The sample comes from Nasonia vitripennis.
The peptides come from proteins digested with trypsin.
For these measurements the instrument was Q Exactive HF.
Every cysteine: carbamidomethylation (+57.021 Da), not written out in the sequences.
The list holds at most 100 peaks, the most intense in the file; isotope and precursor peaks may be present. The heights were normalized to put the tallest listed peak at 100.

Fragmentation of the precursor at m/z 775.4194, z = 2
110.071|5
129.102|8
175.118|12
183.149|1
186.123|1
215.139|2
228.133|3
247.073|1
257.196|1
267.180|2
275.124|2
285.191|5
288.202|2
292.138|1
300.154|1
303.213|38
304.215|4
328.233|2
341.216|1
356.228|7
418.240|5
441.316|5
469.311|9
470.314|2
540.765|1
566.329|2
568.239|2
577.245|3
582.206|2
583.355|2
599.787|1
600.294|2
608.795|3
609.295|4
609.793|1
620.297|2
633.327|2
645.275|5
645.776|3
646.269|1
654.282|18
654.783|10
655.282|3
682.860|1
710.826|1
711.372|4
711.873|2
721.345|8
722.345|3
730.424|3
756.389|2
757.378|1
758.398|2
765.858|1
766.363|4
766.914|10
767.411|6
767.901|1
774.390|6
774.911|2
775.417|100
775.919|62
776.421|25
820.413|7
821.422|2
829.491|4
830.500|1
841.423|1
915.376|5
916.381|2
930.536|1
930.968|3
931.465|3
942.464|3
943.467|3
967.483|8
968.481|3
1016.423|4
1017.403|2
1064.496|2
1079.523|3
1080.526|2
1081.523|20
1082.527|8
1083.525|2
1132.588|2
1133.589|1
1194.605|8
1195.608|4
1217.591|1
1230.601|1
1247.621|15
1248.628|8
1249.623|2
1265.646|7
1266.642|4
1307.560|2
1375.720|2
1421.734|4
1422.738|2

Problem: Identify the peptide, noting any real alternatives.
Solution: KGVAINFVTSDDKR (99%)

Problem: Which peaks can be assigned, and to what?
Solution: 775.417 (precursor++); 775.919 (precursor++ isotope); 303.213 (y2); 776.421 (precursor++ 2nd isotope); 1081.523 (y9); 1247.621 (b12); 175.118 (y1); 469.311 (b5); 721.345 (y6); 1082.527 (y9 isotope); 1248.628 (b12 isotope); 967.483 (y8); 1194.605 (y10); 820.413 (y7); 1265.646 (y11); 356.228 (b4); 418.240 (y3); 285.191 (b3); 441.316 (a5); 304.215 (y2 isotope); 1266.642 (y11 isotope); 1195.608 (y10 isotope); 1421.734 (y13); 829.491 (b8); 711.372 (y13++); 730.424 (b7); 228.133 (internal-IN); 722.345 (y6 isotope); 620.297 (y5); 711.873 (y13++ isotope); 566.329 (b6-NH3); 821.422 (y7 isotope); 1249.623 (b12 2nd isotope); 1132.588 (b11); 583.355 (b6); 470.314 (b5 isotope); 1064.496 (y9-NH3); 1375.720 (b13); 1422.738 (y13 isotope); 267.180 (b3-H2O); 328.233 (a4); 1083.525 (y9 2nd isotope); 633.327 (y11++); 186.123 (b2); 830.500 (b8 isotope); 257.196 (a3); 930.536 (b9); 1230.601 (b12-NH3); 341.216 (internal-GVAI); 1133.589 (b11 isotope); 682.860 (y12++)
Likely interfering peptide: ELPGHTGYLSCCR (2+), giving 582.206 (y4); 915.376 (y7); 968.481 (b9); 1016.423 (y8); 1307.560 (y11)